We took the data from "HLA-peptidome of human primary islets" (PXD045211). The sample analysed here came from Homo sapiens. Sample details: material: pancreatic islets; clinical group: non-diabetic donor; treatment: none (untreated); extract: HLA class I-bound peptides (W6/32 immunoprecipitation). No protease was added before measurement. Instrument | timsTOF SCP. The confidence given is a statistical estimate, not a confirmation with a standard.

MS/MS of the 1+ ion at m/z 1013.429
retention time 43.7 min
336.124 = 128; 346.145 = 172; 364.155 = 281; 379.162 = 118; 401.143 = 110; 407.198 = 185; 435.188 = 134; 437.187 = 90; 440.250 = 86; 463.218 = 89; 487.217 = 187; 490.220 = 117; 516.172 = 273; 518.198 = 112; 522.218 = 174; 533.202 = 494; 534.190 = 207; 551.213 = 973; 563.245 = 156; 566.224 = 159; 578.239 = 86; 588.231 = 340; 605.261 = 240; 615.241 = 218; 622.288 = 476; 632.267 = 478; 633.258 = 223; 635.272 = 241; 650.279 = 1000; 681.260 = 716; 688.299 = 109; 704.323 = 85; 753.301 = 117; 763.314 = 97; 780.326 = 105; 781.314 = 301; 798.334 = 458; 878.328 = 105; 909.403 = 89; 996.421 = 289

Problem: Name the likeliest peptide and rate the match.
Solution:
1. SQYGDVMDV: 99%

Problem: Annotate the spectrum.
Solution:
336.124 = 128 [int YGD]; 346.145 = 172 [y3-H2O]; 364.155 = 281 [y3]; 379.162 = 118 [b3]; 401.143 = 110 [?]; 407.198 = 185 [?]; 435.188 = 134 [int YGDV]; 437.187 = 90 [?]; 440.250 = 86 [?]; 463.218 = 89 [y4]; 487.217 = 187 [?]; 490.220 = 117 [?]; 516.172 = 273 [?]; 518.198 = 112 [?]; 522.218 = 174 [?]; 533.202 = 494 [b5-H2O]; 534.190 = 207 [b5-NH3]; 551.213 = 973 [b5]; 563.245 = 156 [?]; 566.224 = 159 [?]; 578.239 = 86 [?]; 588.231 = 340 [?]; 605.261 = 240 [?]; 615.241 = 218 [?]; 622.288 = 476 [a6]; 632.267 = 478 [b6-H2O]; 633.258 = 223 [b6-NH3]; 635.272 = 241 [y6]; 650.279 = 1000 [b6]; 681.260 = 716 [?]; 688.299 = 109 [?]; 704.323 = 85 [?]; 753.301 = 117 [?]; 763.314 = 97 [b7-H2O]; 780.326 = 105 [y7-H2O]; 781.314 = 301 [b7]; 798.334 = 458 [y7]; 878.328 = 105 [b8-H2O]; 909.403 = 89 [?]; 996.421 = 289 [?]

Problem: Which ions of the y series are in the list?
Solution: y3, y4, y6 and y7.

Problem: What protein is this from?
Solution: TAR DNA-binding protein 43 (TARDBP, Q13148), residues 212 to 220.

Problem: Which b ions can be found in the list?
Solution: b3, b5, b6 and b7.